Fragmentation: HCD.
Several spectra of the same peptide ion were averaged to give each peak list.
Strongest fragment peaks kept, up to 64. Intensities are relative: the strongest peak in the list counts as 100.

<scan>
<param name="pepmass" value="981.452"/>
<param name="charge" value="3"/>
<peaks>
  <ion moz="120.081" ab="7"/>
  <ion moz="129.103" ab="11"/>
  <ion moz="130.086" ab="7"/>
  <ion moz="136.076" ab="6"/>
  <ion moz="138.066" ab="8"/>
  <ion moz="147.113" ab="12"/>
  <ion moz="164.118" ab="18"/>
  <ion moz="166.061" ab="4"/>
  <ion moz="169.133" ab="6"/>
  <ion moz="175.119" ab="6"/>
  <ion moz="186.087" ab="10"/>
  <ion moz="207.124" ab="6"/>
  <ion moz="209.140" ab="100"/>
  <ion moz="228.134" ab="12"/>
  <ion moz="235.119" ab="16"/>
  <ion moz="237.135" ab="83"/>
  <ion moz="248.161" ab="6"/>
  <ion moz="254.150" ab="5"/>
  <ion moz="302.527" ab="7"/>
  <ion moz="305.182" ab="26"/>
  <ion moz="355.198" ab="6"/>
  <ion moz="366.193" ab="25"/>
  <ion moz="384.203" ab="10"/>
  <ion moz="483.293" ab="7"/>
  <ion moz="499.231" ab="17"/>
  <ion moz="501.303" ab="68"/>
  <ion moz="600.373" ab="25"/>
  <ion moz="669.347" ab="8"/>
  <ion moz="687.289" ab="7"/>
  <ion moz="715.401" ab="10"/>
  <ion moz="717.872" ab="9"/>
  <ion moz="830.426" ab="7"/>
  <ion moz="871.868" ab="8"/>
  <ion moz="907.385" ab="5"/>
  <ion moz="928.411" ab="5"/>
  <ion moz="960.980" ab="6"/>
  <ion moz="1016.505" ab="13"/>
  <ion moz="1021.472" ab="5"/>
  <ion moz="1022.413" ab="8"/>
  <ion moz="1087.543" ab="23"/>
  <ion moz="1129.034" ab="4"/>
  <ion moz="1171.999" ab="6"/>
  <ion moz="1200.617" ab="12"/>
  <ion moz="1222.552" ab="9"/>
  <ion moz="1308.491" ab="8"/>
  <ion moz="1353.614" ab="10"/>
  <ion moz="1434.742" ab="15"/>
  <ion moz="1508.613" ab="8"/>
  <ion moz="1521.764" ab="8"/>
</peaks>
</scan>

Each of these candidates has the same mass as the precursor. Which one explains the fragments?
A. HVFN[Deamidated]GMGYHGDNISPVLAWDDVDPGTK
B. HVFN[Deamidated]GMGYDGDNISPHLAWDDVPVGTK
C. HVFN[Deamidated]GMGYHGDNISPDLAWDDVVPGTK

(B)
Compare the matched b and y ions: 11 for A, 28 for B and 20 for C.

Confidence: almost certain
Labelled peaks:
- Imm-F, 120.08
- y(1)-H2O+, 129.10
- y(1)-NH3+, 130.09
- Imm-Y, 136.08
- y(1)+, 147.11
- int. PH-CO, 207.12
- a(2)+, 209.14
- int. NI, 228.13
- int. PH, 235.12
- b(2)+, 237.14
- y(2)+, 248.16
- int. PVG, 254.15
- y(3)+, 305.18
- int. PVGT, 355.20
- b(3)-H2O+, 366.19
- b(3)+, 384.20
- y(5)-H2O+, 483.29
- b(4)+, 499.23
- y(5)+, 501.30
- y(6)+, 600.37
- y(12)++, 669.35
- b(6)+, 687.29
- y(7)+, 715.40
- y(13)++, 717.87
- y(8)+, 830.43
- b(16)++, 871.87
- b(8)+, 907.39
- b(17)++, 928.41
- y(18)++, 960.98
- y(9)+, 1016.51
- b(9)+, 1022.41
- y(10)+, 1087.54
- b(21)++, 1172.00
- y(11)+, 1200.62
- y(23)++, 1222.55
- b(12)+, 1308.49
- y(25)++, 1353.61
- y(13)+, 1434.74
- b(14)+, 1508.61
- y(14)+, 1521.76